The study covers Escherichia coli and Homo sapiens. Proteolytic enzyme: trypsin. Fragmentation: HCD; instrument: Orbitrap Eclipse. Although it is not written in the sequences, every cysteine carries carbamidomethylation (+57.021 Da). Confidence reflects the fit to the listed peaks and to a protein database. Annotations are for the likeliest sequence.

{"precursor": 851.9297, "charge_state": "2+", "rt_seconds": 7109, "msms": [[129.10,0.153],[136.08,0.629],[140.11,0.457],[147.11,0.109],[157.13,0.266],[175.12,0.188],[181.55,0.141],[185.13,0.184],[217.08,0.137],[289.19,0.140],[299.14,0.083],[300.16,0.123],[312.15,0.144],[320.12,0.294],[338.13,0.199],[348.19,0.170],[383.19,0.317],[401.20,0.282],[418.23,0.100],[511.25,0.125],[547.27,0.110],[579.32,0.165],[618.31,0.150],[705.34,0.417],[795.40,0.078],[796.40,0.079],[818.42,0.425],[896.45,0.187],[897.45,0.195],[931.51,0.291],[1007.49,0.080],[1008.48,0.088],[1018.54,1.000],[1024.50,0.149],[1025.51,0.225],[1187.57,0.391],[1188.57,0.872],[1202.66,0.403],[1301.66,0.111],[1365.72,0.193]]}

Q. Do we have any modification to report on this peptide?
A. Yes. Mods: propionylation on K5.

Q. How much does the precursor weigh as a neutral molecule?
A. Neutral mass: 1701.845 Da; formula: (m/z − 1.00728) × 2.

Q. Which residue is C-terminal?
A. K = lysine.

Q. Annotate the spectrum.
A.
129.10: y1-18
136.08: imm. Y
147.11: y1
289.19: y3
320.12: b3-18
338.13: b3
348.19: internal YK[+56.0262]
401.20: y4-17
418.23: y4
511.25: internal YYK[+56.0262]
547.27: y5
618.31: y6
705.34: y7
818.42: y8
931.51: y9
1018.54: y10
1202.66: y11
1365.72: y12

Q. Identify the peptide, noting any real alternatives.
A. SSYYK[+56.0262]SLLSAEEAAK (very likely, 90%)

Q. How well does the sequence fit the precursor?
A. That is an error of -0.8 ppm, since the calculated m/z is 851.9303.

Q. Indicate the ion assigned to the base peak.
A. The annotation at m/z 1018.54 is y10, which stands for the last 10 residues (SLLSAEEAAK), charge 1+.

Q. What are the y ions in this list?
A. y1, y3, y4, y5, y6, y7, y8, y9, y10, y11 and y12.

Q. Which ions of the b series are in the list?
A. b3.